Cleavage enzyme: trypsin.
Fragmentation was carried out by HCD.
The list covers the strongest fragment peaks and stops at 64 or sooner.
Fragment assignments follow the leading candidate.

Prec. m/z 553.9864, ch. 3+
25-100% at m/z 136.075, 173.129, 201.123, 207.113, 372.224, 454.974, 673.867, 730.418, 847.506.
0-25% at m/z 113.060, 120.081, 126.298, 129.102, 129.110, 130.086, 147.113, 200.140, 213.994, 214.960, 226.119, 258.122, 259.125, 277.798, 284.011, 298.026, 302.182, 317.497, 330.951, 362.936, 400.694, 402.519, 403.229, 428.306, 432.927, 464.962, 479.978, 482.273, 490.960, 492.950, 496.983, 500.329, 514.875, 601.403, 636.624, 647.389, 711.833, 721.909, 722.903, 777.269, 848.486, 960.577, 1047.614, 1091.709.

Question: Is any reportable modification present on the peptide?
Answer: None.

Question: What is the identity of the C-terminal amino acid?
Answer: K (lysine).

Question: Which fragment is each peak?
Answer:
y1 147.113
y3 372.224
y4 500.329
y5 647.389
y7 847.506
y8 960.577
y9 1047.614
y12(2+) 673.867
y13(2+) 730.418
b2 201.123
y1-H2O 129.102
y1-NH3 130.086
y13-NH3(2+) 721.909
a2 173.129
internal-PQ 226.119
immonium F 120.081

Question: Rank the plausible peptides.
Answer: SIIGNQSISLFKPQK (0.99)